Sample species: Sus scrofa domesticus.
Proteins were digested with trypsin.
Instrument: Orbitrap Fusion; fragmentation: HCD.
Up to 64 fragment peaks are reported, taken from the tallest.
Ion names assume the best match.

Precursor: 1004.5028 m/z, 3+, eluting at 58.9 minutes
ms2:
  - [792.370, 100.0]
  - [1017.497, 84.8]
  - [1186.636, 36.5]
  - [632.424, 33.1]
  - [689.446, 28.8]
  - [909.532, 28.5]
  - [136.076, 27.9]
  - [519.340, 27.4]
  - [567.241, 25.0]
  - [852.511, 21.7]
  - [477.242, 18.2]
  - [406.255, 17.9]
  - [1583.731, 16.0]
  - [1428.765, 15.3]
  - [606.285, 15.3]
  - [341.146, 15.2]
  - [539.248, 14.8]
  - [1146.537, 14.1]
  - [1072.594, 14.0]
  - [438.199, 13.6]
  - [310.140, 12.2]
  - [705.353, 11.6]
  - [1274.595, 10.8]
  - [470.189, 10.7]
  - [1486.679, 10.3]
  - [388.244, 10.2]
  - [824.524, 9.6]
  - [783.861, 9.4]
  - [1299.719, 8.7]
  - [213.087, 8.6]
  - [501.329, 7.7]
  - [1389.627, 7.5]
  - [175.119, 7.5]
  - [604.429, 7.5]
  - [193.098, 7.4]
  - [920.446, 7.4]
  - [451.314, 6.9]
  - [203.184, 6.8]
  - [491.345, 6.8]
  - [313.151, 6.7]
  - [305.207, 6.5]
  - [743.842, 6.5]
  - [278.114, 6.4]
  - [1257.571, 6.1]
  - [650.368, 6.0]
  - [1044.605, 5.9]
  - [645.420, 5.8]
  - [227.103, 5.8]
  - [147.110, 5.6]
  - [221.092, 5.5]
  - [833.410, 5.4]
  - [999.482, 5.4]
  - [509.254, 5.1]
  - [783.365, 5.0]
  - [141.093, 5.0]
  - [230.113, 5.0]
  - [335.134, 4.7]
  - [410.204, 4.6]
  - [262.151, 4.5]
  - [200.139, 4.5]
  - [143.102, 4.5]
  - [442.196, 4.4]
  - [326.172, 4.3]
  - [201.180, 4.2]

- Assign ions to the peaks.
  y1+ = 175.119 | y2+ = 262.151 | y4+ = 477.242 | y5+ = 606.285 | y6+ = 705.353 | y7+ = 833.410 | y8+ = 920.446 | y9+ = 1017.497 | y9++ = 509.254 | y10+ = 1146.537 | y11+ = 1274.595 | y12+ = 1389.627 | y13+ = 1486.679 | y13++ = 743.842 | y14+ = 1583.731 | y14++ = 792.370 | b1+ = 406.255 | b2+ = 519.340 | b3+ = 632.424 | b4+ = 689.446 | b5+ = 852.511 | b6+ = 909.532 | b7+ = 1072.594 | b8+ = 1186.636 | b9+ = 1299.719 | b10+ = 1428.765 | y9-H2O+ = 999.482 | y11-NH3+ = 1257.571 | y14-H2O++ = 783.365 | y14-NH3++ = 783.861 | b2-H2O+ = 501.329 | a2+ = 491.345 | a3+ = 604.429 | a7+ = 1044.605 | GY-CO internal = 193.098 | PD internal = 213.087 | GY internal = 221.092 | EP internal = 227.103 | YN internal = 278.114 | PPD internal = 310.140 | PSQ internal = 313.151 | GYN internal = 335.134 | PDQ internal = 341.146 | PPDQ internal = 438.199 | QEPS internal = 442.196 | PDQE internal = 470.189 | PPDQE internal = 567.241 | Imm-Y = 136.076

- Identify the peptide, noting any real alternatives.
  (itraq8)-TLLGYGYNIEPPDQEPSQVESQSR
P(correct): 99%

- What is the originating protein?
  Ryanodine receptor 1 (RYR1, P16960), residues 1045 to 1068 (not unique: other genes encoding it, 6).